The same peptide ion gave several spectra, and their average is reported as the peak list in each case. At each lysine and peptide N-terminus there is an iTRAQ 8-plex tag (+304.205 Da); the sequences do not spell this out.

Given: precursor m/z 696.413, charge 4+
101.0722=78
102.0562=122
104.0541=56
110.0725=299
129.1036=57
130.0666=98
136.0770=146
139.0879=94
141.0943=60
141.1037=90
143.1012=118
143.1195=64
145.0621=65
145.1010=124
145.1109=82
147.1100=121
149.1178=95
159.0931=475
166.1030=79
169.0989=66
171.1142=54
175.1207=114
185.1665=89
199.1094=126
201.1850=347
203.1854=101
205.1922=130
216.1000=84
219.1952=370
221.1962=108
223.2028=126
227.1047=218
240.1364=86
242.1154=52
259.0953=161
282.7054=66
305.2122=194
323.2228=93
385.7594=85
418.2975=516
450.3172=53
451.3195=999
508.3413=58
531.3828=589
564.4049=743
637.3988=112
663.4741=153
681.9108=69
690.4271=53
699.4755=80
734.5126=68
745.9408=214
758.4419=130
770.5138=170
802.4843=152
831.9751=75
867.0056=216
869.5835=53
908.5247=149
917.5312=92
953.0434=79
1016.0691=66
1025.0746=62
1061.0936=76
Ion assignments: 451.3195 y1 | 564.4049 y2 | 282.7054 y2++ | 663.4741 y3 | 734.5126 y4 | 418.2975 b1 | 531.3828 b2 | 699.4755 b4 | 770.5138 b5 | 869.5835 b6 | 681.9108 b11++ | 745.9408 b12++ | 802.4843 b13++ | 867.0056 b14++ | 917.5312 b15++ | 953.0434 b16++ | 1025.0746 b18++ | 908.5247 b15-H2O++ | 1016.0691 b18-H2O++ | 141.1037 int(PA-CO) | 143.1195 int(AV-CO) | 145.0621 int(SG) | 169.0989 int(PA) | 171.1142 int(AV) | 216.1000 int(ASG) | 240.1364 int(PAA) | 101.0722 Imm-Q | 102.0562 Imm-E | 110.0725 Imm-H | 305.2122 cleaved tag
Assignment: LIPAAVEGGLHQIETASGAVLK (prob. 99%)
Calculated mass: 2781.6214 Da | Matched intensity: 57% | Backbone bonds with an ion: 15 of 21 | From protein: Alkyl hydroperoxide reductase subunit F (ahpF, P35340) | Position in protein: 293-314 | Order not fixed by the main ion series: P3-A4, E7-H11, S17-G18

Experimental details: This one is from Escherichia coli. Fragmentation used: HCD.